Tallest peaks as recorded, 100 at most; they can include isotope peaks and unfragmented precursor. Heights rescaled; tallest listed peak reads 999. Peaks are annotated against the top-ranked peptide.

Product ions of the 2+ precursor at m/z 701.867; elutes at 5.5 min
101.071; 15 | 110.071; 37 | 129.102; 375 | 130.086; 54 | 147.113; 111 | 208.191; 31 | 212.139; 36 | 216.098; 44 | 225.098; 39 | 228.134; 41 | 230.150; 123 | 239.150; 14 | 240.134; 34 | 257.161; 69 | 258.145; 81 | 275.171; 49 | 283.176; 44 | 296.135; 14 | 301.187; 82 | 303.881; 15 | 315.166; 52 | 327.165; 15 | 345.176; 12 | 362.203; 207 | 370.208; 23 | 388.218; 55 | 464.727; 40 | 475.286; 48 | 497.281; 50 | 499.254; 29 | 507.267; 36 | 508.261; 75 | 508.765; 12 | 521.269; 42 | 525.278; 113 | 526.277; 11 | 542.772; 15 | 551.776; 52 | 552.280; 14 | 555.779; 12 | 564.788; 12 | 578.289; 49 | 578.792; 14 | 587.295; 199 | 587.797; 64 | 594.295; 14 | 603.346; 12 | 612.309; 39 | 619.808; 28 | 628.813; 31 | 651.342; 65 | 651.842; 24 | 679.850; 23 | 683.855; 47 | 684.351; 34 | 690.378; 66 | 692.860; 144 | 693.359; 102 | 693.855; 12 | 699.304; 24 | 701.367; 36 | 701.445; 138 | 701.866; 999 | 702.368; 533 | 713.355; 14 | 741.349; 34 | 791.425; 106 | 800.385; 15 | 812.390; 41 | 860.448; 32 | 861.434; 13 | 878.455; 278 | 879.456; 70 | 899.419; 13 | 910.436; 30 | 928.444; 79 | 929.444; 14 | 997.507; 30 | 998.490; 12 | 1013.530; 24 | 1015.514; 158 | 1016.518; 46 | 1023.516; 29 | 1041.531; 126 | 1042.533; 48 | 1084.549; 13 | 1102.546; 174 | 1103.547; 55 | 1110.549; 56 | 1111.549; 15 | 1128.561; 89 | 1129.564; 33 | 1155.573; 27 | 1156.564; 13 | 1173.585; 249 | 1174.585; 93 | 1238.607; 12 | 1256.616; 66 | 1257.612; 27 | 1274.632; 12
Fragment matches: 147.113 y1 +K, 275.171 y2 +Q, 362.203 y3 +S, 475.286 y4 +L, 603.346 y5 +Q, 690.378 y6 +S, 791.425 y7 +T, 878.455 y8 +S, 1015.514 y9 +H, 508.261 y9++, 1102.546 y10 +S, 551.776 y10++, 1173.585 y11 +A, 587.295 y11++, 651.342 y12++ +K, 230.150 b2 +TK, 301.187 b3 +A, 388.218 b4 +S, 525.278 b5 +H, 612.309 b6 +S, 713.355 b7 +T, 800.385 b8 +S, 928.444 b9 +Q, 464.727 b9++, 1041.531 b10 +L, 521.269 b10++, 1128.561 b11 +S, 564.788 b11++, 1256.616 b12 +Q, 628.813 b12++, 129.102 y1-H2O, 130.086 y1-NH3, 257.161 y2-H2O, 258.145 y2-NH3, 345.176 y3-NH3, 860.448 y8-H2O, 861.434 y8-NH3, 997.507 y9-H2O, 998.490 y9-NH3, 499.254 y9-H2O++, 542.772 y10-H2O++, 1155.573 y11-H2O, 578.289 y11-H2O++, 212.139 b2-H2O, 283.176 b3-H2O, 370.208 b4-H2O, 507.267 b5-H2O, 594.295 b6-H2O, 910.436 b9-H2O, 1023.516 b10-H2O, 1110.549 b11-H2O, 555.779 b11-H2O++, 1238.607 b12-H2O, 619.808 b12-H2O++, 497.281 a5, 1013.530 a10, 692.860 precursor-H2O++, 701.866 precursor++, 216.098 internal SQ, 225.098 internal SH, 296.135 internal ASH, 101.071 imm Q, 110.071 imm H, 508.765 y9++ isotope, 526.277 b5 isotope, 552.280 y10++ isotope, 578.792 y11-H2O++ isotope, 587.797 y11++ isotope, 651.842 y12++ isotope, 693.359 precursor-H2O++ isotope, 693.855 precursor-H2O++ 2nd isotope, 702.368 precursor++ isotope, 879.456 y8 isotope, 929.444 b9 isotope, 1016.518 y9 isotope, 1042.533 b10 isotope, 1103.547 y10 isotope, 1111.549 b11-H2O isotope, 1129.564 b11 isotope, 1174.585 y11 isotope, 1257.612 b12 isotope
Potential peptides:
- TKASHSTSQLSQK [very high, 99%]
Chemical formula: C57H99N19O22 | Calculated mass: 1401.7212 Da | Cleavages seen: 12 of 12 | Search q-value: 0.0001 | Protein: WD repeat-containing protein 37 (WDR37, Q9Y2I8) | Observed mass: 1401.719 Da | Order taken from the database: none

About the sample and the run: Sample source (organism): Homo sapiens. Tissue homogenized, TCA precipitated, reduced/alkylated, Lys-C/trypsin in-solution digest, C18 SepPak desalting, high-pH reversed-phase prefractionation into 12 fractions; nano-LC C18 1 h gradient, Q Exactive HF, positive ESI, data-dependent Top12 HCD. Sample conditions: material: right atrium biopsy; clinical group: mitral valve regurgitation; fraction: 10. Digested with trypsin. Acquired with HCD fragmentation.